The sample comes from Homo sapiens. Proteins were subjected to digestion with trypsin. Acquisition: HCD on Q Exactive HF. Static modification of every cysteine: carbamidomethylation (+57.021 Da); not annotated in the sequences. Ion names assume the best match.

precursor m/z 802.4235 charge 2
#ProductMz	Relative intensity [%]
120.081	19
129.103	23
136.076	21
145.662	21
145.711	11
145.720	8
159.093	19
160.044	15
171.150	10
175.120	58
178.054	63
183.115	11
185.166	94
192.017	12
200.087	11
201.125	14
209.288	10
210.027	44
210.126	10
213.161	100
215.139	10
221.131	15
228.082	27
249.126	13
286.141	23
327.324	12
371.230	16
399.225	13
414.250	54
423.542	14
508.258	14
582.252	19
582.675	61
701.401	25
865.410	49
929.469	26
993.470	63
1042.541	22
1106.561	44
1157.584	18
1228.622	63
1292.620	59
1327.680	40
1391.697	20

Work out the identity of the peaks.
y1 +R at 175.120, y4 +M(+15.99)SV at 508.258, y7 +DEL at 865.410, y8 +Q at 993.470, y9 +L at 1106.561, y11 +GE at 1292.620, y12 +V at 1391.697, b2 +LV at 213.161, y8-64 at 929.469, y11-64 at 1228.622, a2 at 185.166, internal-VGE at 286.141, internal-VGEL at 399.225

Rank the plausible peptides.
{"LVVGELQDELM(+15.99)SVR": "confident"}

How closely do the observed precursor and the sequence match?
The calculated m/z equals 802.4216; accordingly, the error equals +2.3 ppm.